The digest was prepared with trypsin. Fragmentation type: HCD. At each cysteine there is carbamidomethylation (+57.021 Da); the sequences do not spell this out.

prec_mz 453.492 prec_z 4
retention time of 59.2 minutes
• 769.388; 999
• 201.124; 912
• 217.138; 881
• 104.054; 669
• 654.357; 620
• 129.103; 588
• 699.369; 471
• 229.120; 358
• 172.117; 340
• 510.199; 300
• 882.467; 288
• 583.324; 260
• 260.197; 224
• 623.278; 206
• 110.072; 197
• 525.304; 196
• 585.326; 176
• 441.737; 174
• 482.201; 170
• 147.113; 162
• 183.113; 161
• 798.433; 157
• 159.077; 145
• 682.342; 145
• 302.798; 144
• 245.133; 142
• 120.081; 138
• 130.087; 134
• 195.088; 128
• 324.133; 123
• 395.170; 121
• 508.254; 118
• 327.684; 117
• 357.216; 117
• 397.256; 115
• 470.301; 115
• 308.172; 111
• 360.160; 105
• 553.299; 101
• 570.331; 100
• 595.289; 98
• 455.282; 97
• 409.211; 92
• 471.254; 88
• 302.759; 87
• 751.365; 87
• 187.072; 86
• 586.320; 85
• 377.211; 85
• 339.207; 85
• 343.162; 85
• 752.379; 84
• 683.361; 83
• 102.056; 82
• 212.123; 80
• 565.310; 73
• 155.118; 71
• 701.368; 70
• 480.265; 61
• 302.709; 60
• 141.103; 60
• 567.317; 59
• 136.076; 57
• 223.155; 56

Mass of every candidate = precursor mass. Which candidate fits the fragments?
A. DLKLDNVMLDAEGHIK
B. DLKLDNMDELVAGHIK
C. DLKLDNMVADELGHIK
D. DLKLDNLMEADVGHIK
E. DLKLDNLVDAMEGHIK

Pick A, DLKLDNVMLDAEGHIK.

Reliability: 99%
Peaks accounted for:
immonium E 102.056
immonium M 104.054
immonium H 110.072
y1-H2O 129.103
y1-NH3 130.087
y1 147.113
int. DA-CO 159.077
int. DA 187.072
int. GH 195.088
a2 201.124
int. ML-CO 217.138
b2 229.120
int. ML 245.133
y2 260.197
int. GHI 308.172
int. EGH 324.133
y6++ 327.684
b3-H2O 339.207
int. LDN 343.162
b3 357.216
int. MLD 360.160
int. AEGH 395.170
y3 397.256
y8++ 441.737
b4 470.301
int. KLDN 471.254
y5-H2O 565.310
b5-H2O 567.317
y5 583.324
b5 585.326
y6 654.357
b6-NH3 682.342
b6 699.369
y7-H2O 751.365
y7 769.388
b7 798.433
y8 882.467